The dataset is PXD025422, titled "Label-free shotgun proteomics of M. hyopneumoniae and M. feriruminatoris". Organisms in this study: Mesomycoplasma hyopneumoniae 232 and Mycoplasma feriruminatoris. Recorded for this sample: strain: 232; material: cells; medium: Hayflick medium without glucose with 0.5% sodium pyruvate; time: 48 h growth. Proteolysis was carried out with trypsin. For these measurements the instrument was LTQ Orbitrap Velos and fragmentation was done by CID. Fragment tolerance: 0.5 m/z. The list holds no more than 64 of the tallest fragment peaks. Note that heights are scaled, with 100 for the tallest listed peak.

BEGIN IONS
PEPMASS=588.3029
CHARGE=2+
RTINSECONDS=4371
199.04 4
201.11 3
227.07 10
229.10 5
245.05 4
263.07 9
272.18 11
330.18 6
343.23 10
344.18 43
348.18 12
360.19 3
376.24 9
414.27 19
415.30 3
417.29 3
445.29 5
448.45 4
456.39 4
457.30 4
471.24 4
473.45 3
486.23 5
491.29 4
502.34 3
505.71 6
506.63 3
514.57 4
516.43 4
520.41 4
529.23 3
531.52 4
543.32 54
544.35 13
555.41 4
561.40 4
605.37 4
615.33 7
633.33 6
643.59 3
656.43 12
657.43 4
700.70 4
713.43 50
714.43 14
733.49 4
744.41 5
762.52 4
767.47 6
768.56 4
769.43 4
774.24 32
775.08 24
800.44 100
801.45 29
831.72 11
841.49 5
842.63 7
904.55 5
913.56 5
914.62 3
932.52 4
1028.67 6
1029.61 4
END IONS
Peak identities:
272.18 y2
343.23 y3
414.27 y4
543.32 y5
656.43 y6
713.43 y7
800.44 y8
913.56 y9
1028.67 y10
263.07 b2
376.24 b3
520.41 b5
633.33 b6
762.52 b7
904.55 b9
245.05 b2-H2O
445.29 b4-H2O
502.34 b5-H2O
615.33 b6-H2O
744.41 b7-H2O
348.18 a3
605.37 a6
415.30 y4 13C
544.35 y5 13C
657.43 y6 13C
714.43 y7 13C
801.45 y8 13C
914.62 y9 13C
1029.61 y10 13C
Best candidate: FN(deam)LSGIEAAPR
Match confidence: 99%
Lower-ranked matches: none
Modified residues: deamidation on N2
Chemical formula: C52H82N14O17
Calculated mass: 1174.5982 Da
Error: -5.9 ppm
Share of listed intensity explained: 63%
Protein: Chaperone protein DnaK (dnaK, Q49539)
Protein positions: 429-439